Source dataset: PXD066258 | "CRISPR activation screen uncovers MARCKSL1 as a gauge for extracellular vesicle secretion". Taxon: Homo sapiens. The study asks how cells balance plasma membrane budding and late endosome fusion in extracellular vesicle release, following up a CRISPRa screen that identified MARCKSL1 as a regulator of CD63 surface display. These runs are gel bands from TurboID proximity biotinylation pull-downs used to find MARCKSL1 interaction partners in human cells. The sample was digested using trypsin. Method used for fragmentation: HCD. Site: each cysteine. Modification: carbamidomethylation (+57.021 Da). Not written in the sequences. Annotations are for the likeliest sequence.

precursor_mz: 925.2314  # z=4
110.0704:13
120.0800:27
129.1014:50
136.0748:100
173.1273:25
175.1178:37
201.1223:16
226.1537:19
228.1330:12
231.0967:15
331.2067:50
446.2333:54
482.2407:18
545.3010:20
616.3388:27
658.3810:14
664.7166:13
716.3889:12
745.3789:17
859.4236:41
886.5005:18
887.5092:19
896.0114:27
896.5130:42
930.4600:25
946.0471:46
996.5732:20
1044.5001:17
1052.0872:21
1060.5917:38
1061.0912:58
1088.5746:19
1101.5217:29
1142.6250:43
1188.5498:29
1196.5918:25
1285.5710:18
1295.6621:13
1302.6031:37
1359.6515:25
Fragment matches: 175.1178: y1 | 331.2067: y3 | 446.2333: y4 | 545.3010: y5 | 616.3388: y6 | 745.3789: y7 | 859.4236: y8 | 930.4600: y9 | 1044.5001: y10 | 1101.5217: y11 | 1188.5498: y12 | 1302.6031: y13 | 226.1537: b2 | 896.0114: b16++ | 1060.5917: b19++ | 1285.5710: y13-NH3 | 173.1273: TV-CO internal | 201.1223: TV internal | 228.1330: LN internal | 231.0967: TE internal | 136.0748: immonium Y | 896.5130: b16++ M+1 | 1061.0912: b19++ M+1
Leading candidate: KPPPSKEELLKLTETVVTEYLNSGNANEAVN[Deamidated]GVR - 90%
Precursor mass error: -6.6 ppm; Explained intensity: 65%; Bonds covered: 15 of 33; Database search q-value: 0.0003; Protein: Eukaryotic translation initiation factor 4 gamma 2 (EIF4G2, P78344); Organism: Homo sapiens; Observed mass: 3696.896 Da; Stretches of unproven order: K1-P2, P3-V16, V17-E19, Y20-L21, G32-V33